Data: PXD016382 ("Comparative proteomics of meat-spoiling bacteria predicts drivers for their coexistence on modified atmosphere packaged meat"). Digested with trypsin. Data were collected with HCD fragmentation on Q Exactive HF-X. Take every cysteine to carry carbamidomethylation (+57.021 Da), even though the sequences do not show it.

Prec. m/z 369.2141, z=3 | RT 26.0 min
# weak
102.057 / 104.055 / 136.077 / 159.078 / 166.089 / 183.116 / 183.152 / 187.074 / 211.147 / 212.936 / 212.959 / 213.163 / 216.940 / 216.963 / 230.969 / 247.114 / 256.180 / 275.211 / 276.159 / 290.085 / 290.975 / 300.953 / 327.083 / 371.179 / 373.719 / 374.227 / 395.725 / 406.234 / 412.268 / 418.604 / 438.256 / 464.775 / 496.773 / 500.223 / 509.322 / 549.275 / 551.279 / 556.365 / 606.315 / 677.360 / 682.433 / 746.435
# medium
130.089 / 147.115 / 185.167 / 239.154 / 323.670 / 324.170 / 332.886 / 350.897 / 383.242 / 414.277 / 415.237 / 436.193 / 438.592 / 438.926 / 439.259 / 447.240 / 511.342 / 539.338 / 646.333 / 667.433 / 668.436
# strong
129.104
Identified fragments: y1+ at 147.115, y4+ at 414.277, y7+ at 746.435, y7++ at 373.719, y8++ at 447.240, y9++ at 496.773, b2+ at 213.163, y1-H2O+ at 129.104, y1-NH3+ at 130.089, y7-CH4SO+ at 682.433, y8-CH4SO++ at 415.237, y9-CH4SO++ at 464.775, a2+ at 185.167, imm. M at 104.055
Peptide: LVM[Oxidation]GM[Oxidation]KPGLK [almost certain, 99%]
Mass error: +15.3 ppm
Matched intensity: 38%
Bonds covered: 5 of 9
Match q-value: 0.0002
Source protein: Dihydrofolate synthase/folylpolyglutamate synthase (RAK27_16295, A0AAW9K7N2)
Position in protein: 16-25
Neutral mass: 1104.620 Da